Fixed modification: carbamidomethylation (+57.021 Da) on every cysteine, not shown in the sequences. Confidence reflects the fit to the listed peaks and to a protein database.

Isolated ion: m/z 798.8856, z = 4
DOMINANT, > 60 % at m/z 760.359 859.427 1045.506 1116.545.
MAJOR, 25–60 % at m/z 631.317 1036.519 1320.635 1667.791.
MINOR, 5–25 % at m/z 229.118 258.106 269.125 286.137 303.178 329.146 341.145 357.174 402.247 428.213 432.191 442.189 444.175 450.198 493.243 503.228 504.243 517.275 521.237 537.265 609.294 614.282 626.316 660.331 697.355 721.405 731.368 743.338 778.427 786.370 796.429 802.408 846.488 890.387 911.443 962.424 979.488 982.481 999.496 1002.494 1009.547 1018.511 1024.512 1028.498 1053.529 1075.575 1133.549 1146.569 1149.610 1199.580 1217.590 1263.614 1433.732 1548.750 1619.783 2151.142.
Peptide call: GASAYAPENTLAAVDAAADLGFAWVENDVQR, very strong
PTMs: none
Chemical formula: C140H210N38O48
Theoretical neutral mass: 3191.5160 Da
Precursor mass error: -0.8 ppm
Cleavages seen: 17 of 30
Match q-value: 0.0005
Observed mass: 3191.513 Da
Order not shown by the fragments: G1-Y5, P7-T10, L11-A13, V14-A17, Q30-R31
Peak identities:
229.118 internal DL
258.106 internal DAA
269.125 b4-18
303.178 y2
329.146 internal NDV
341.145 internal PEN
402.247 y3
432.191 b5-18
450.198 b5
493.243 a6
503.228 b6-18
517.275 y4
521.237 b6
626.316 internal PENTLA
631.317 y5
743.338 y6-17
760.359 y6
859.427 y7
962.424 b10
1045.506 y8
1116.545 y9
1199.580 b13-18
1217.590 b13
1263.614 y10
1320.635 y11
1433.732 y12
1548.750 y13
1619.783 y14

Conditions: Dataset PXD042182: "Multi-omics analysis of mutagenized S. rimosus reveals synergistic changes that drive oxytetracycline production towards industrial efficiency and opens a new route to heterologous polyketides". The analysed material came from Streptomyces rimosus subsp. rimosus. The protease used was trypsin. Instrument used: Q Exactive HF. Fragment m/z values are singly charged equivalents where a charge could be assigned, and as recorded otherwise.